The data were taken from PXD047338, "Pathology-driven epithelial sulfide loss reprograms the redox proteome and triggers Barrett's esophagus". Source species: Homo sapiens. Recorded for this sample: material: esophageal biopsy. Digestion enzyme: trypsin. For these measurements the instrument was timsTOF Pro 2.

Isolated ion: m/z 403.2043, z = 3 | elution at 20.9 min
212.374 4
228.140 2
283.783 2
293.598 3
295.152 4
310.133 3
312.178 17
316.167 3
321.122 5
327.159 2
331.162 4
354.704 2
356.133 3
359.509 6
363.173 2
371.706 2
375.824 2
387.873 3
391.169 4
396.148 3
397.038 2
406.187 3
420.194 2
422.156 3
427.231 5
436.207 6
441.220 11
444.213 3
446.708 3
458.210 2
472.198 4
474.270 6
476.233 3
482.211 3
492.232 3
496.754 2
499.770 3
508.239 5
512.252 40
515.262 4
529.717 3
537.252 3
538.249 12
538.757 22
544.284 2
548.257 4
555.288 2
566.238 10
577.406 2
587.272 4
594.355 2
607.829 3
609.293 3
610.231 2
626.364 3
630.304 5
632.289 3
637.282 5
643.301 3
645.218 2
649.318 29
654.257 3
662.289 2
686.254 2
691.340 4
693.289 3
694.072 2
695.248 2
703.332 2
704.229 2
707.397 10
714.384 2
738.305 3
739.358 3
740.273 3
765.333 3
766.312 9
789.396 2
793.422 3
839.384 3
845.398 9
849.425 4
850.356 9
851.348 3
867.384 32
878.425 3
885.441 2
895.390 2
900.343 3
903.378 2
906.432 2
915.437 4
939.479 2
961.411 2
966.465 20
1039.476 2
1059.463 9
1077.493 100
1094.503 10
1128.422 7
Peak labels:
ion	m/z
y2	312.18
y3	441.22
y4	512.25
y5	649.32
y6	867.38
y7	966.47
y8	1094.50
y2-NH3	295.15
y5-NH3	632.29
y6-NH3	850.36
y8-NH3	1077.49
y8-H2O^2+	538.76
b7-H2O	878.43
b8-H2O^2+	508.24
internal W[+31.9898]H	356.13
Top hit: IQVW[+31.9898]HAEHR [fairly confident]
Calculated mass: 1206.5894 Da; Precursor mass error: +1.4 ppm; Backbone bonds with an ion: 7 of 8; Protein match: Ezrin (EZR, P15311); Protein's organism: Homo sapiens; Neutral mass: 1206.591 Da